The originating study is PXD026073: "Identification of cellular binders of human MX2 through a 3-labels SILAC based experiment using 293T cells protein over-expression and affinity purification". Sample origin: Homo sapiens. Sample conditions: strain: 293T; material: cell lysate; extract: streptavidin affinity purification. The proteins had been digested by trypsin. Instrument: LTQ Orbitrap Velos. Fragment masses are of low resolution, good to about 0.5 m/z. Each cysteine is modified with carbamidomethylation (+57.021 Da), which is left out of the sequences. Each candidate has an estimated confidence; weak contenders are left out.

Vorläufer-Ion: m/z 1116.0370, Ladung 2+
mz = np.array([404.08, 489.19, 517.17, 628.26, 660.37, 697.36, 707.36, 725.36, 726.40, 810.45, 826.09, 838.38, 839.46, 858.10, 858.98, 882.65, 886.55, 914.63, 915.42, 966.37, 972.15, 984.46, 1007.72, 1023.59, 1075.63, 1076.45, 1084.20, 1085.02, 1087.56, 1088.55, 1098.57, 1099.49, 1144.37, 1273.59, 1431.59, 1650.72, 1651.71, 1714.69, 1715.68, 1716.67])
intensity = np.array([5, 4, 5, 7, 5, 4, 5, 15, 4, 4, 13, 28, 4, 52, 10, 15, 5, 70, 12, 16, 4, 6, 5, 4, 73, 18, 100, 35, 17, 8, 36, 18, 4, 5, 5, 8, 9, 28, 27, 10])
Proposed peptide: CGADIPSQEADK[+8.0142]M[+15.9949]FFLIEK[+8.0142]
Match probability: 0.90
Elemental formula: C85[13C]12H151N19[15N]4O32S2 | Precursor error: -1.2 ppm | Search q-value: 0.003 | Protein's organism: Homo sapiens | Neutral mass: 2230.059 Da | Order not shown by the fragments: C1-G2, P6-E9, A10-D11, K12-K19
Assigned peaks: 404.08 is b4+, 489.19 is a5+, 517.17 is b5+, 628.26 is y10-H2O++, 858.10 is y14++, 914.63 is y15++, 972.15 is y16++, 1007.72 is y17++, 1087.56 is y8+, 1088.55 is y8+ iso1, 1144.37 is b11+, 1273.59 is y10+, 1714.69 is y14+, 1715.68 is y14+ iso1